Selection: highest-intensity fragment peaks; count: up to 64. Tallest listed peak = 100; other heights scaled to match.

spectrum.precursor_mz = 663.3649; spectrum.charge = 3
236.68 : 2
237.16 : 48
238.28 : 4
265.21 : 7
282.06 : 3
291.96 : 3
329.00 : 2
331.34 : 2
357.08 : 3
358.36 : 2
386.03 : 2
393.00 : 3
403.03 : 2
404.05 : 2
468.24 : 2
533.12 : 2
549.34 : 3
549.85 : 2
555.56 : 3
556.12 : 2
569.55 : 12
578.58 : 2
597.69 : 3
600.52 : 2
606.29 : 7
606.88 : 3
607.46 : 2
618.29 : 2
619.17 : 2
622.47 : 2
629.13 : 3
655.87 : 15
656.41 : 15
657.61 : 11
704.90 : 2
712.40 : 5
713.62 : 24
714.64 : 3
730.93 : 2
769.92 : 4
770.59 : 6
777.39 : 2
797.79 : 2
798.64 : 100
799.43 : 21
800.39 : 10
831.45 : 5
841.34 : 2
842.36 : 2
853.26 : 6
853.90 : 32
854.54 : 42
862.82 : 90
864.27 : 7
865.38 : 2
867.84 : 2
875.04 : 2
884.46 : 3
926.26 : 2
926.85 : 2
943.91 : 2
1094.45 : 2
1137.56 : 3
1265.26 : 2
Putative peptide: TYQGIDVTLREPLVIDR (99%)
Mods: none | Formula: C88H146N24O28 | Precursor error: -0.5 ppm | Explained intensity: 62% | Bond coverage: 8 of 16 | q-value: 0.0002 | Residues whose order the peaks leave open: T1-Y2, L9-E11, P12-R17
Peaks accounted for: 237.16: a2; 265.21: b2; 393.00: b3; 556.12: y9(2+); 569.55: y15-H2O(3+); 606.29: y10(2+); 655.87: y11(2+); 712.40: y6; 713.62: y12(2+); 769.92: y13(2+); 777.39: b7; 798.64: y14(2+); 853.90: y15-H2O(2+) or y15-NH3(2+); 862.82: y15(2+)

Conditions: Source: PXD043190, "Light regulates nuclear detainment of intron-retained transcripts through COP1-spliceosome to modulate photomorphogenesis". Sample organism: Arabidopsis thaliana. Recorded for this sample: genotype: DCS6 overexpression (YFP tag); treatment: immunoprecipitation bait DCS6 (YFP tag). Protein digestion was performed with trypsin. Instrument = Orbitrap Fusion; fragmentation = HCD. Fragment tolerance: 0.5 m/z.